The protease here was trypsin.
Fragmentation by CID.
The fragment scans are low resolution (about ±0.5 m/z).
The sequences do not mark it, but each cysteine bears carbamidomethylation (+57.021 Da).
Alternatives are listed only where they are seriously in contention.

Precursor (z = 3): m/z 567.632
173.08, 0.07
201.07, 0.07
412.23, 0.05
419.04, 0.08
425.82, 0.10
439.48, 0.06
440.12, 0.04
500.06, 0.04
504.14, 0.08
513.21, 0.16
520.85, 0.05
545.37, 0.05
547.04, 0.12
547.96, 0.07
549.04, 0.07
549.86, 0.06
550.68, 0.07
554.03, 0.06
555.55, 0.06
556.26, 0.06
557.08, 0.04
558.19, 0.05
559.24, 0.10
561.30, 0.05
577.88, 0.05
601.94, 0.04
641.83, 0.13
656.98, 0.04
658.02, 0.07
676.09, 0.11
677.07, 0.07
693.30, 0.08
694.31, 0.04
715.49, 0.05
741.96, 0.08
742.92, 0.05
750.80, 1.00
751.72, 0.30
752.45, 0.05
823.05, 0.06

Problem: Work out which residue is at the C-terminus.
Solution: Arginine, i.e. R.

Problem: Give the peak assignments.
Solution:
- 419.04: y3
- 547.04: y4
- 676.09: y5
- 693.30: y11 2+
- 750.80: y12 2+
- 500.06: b5
- 513.21: b9 2+
- 641.83: b11 2+

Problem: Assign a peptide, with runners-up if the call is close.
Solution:
#1 SLDALHQLFEQFPR | almost certain

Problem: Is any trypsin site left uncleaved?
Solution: The peptide contains none.

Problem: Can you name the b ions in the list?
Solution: b5, b9 and b11.